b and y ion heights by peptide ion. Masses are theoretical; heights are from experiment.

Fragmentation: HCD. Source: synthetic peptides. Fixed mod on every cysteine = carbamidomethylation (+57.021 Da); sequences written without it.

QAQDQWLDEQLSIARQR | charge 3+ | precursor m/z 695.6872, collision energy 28
[1100.617, 1] = y_9
[978.998, 13] = y_16^2
[971.574, 1] = y_8
[943.479, 38] = y_15^2
[879.450, 60] = y_14^2
[843.516, 1] = y_7
[821.937, 38] = y_13^2
[757.907, 100] = y_12^2
[730.432, 1] = y_6
[664.868, 93] = y_11^2
[608.326, 54] = y_10^2
[571.247, 1] = b_5
[550.812, 27] = y_9^2
[530.316, 1] = y_4
[486.291, 6] = y_8^2
[443.188, 9] = b_4
[422.262, 2] = y_7^2
[365.720, 2] = y_6^2
[328.162, 5] = b_3
[322.204, 1] = y_5^2
[303.178, 1] = y_2
[265.662, 1] = y_4^2
[200.103, 14] = b_2
[175.119, 2] = y_1

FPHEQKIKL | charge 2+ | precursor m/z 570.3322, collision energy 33
[992.589, 4] = y_8
[895.536, 24] = y_7
[880.468, 9] = b_7
[767.383, 10] = b_6
[758.477, 18] = y_6
[629.434, 10] = y_5
[511.230, 7] = b_4
[504.785, 7] = b_8^2
[496.798, 37] = y_8^2
[448.272, 100] = y_7^2
[382.187, 9] = b_3
[373.281, 4] = y_3
[260.197, 33] = y_2
[245.128, 11] = b_2

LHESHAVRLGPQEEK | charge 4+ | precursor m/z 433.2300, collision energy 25
[740.381, 4] = y_13^2
[727.879, 9] = b_13^2
[675.860, 6] = y_12^2
[663.357, 11] = b_12^2
[563.814, 31] = y_10^2
[550.802, 4] = b_10^2
[539.609, 100] = y_14^3
[528.296, 16] = y_9^2
[493.923, 25] = y_13^3
[485.588, 18] = b_13^3
[450.909, 8] = y_12^3
[442.574, 10] = b_12^3
[421.898, 7] = y_11^3
[380.193, 5] = b_3
[302.646, 19] = b_5^2
[276.155, 15] = y_2
[251.150, 16] = b_2
[147.113, 18] = y_1

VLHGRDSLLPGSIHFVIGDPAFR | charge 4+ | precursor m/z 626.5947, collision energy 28
[1021.547, 12] = y_9
[991.568, 22] = b_9
[878.484, 24] = b_8
[874.478, 21] = y_8
[815.447, 5] = b_15^2
[813.444, 6] = y_15^2
[775.410, 37] = y_7
[765.400, 16] = b_7
[764.406, 45] = y_21^3
[756.902, 100] = y_14^2
[741.912, 12] = b_14^2
[718.720, 16] = y_20^3
[708.375, 10] = y_13^2
[673.383, 7] = b_13^2
[672.034, 12] = b_19^3
[662.326, 31] = y_6
[616.841, 7] = b_12^2
[614.684, 5] = b_17^3
[579.806, 9] = y_10^2
[576.990, 20] = b_16^3
[573.325, 3] = b_11^2
[544.814, 2] = b_10^2
[543.967, 33] = b_15^3
[542.631, 4] = y_15^3
[511.277, 2] = y_9^2
[504.937, 36] = y_14^3
[496.288, 77] = b_9^2
[494.944, 30] = b_14^3
[490.277, 84] = y_4
[439.746, 46] = b_8^2
[424.568, 4] = y_11^3
[383.204, 10] = b_7^2
[350.219, 10] = b_3
[322.187, 2] = y_2
[245.642, 3] = y_4^2
[213.160, 14] = b_2
[175.119, 6] = y_1

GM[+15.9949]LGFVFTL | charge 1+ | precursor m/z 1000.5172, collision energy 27
[869.423, 18] = b_8
[796.460, 9] = y_7
[768.375, 33] = b_7
[683.376, 3] = y_6
[626.355, 5] = y_5
[621.307, 100] = b_6
[522.238, 84] = b_5
[479.286, 5] = y_4
[380.218, 13] = y_3
[375.170, 20] = b_4
[318.148, 14] = b_3
[233.150, 10] = y_2
[205.064, 17] = b_2
[132.102, 1] = y_1

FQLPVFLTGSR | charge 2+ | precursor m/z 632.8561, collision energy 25
[1117.636, 1] = y_10
[989.578, 32] = y_9
[946.540, 1] = b_8
[876.494, 100] = y_8
[845.492, 1] = b_7
[779.441, 3] = y_7
[732.408, 1] = b_6
[680.373, 6] = y_6
[585.340, 1] = b_5
[559.322, 1] = y_10^2
[533.304, 3] = y_5
[495.293, 18] = y_9^2
[486.271, 1] = b_4
[438.751, 11] = y_8^2
[420.220, 3] = y_4
[390.224, 4] = y_7^2
[389.218, 29] = b_3
[319.172, 2] = y_3
[276.134, 78] = b_2
[262.151, 1] = y_2
[175.119, 1] = y_1

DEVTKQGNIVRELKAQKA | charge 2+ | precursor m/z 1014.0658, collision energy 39
[1582.939, 3] = y_14
[1454.844, 12] = y_13
[1326.785, 17] = y_12
[1155.721, 4] = y_10
[1042.637, 6] = y_9
[969.542, 3] = b_17^2
[943.568, 5] = y_8
[805.947, 3] = b_14^2
[701.346, 9] = b_6
[685.357, 3] = b_12^2
[545.341, 6] = y_5
[445.193, 12] = b_4
[417.246, 8] = y_4
[346.208, 4] = y_3
[344.145, 24] = b_3
[245.077, 100] = b_2
[218.150, 24] = y_2

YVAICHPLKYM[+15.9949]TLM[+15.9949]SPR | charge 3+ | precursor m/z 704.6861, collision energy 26
[1368.701, 4] = y_11
[974.994, 4] = y_16^2
[954.487, 3] = b_8
[925.460, 100] = y_15^2
[889.941, 24] = y_14^2
[867.406, 3] = y_7
[833.399, 29] = y_13^2
[753.384, 17] = y_12^2
[720.371, 4] = y_6
[684.854, 22] = y_11^2
[579.786, 5] = y_9^2
[447.260, 3] = b_4
[359.204, 3] = y_3
[334.176, 18] = b_3
[263.139, 25] = b_2
[175.119, 8] = y_1

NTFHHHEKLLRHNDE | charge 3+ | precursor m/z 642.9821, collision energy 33
[1290.655, 15] = y_10
[1153.596, 16] = y_9
[1024.553, 29] = y_8
[896.458, 38] = y_7
[856.424, 69] = y_13^2
[783.374, 100] = y_6
[782.890, 88] = y_12^2
[714.361, 78] = y_11^2
[670.290, 14] = y_5
[645.831, 42] = y_10^2
[516.244, 27] = b_8^2
[512.780, 13] = y_8^2
[216.098, 40] = b_2

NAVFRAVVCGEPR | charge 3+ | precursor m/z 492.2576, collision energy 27
[887.440, 1] = y_8
[857.499, 3] = b_8
[758.431, 7] = b_7
[717.335, 11] = y_6
[680.861, 20] = y_12^2
[659.362, 4] = b_6
[645.343, 100] = y_11^2
[618.266, 25] = y_5
[595.809, 72] = y_10^2
[522.274, 5] = y_9^2
[458.236, 15] = y_4
[379.719, 1] = b_7^2
[359.171, 4] = y_6^2
[330.185, 2] = b_6^2
[309.637, 7] = y_5^2
[285.156, 9] = b_3
[272.172, 18] = y_2
[186.087, 16] = b_2
[175.119, 4] = y_1

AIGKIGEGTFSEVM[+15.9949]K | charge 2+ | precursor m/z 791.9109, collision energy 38
[1190.605, 21] = b_12
[1100.493, 43] = y_10
[914.429, 13] = y_8
[857.407, 9] = y_7
[756.360, 18] = y_6
[699.850, 8] = y_13^2
[609.291, 30] = y_5
[540.350, 15] = b_6
[522.259, 17] = y_4
[483.329, 96] = b_5
[393.217, 44] = y_3
[370.245, 35] = b_4
[294.148, 100] = y_2
[242.150, 13] = b_3
[185.128, 62] = b_2
[147.113, 66] = y_1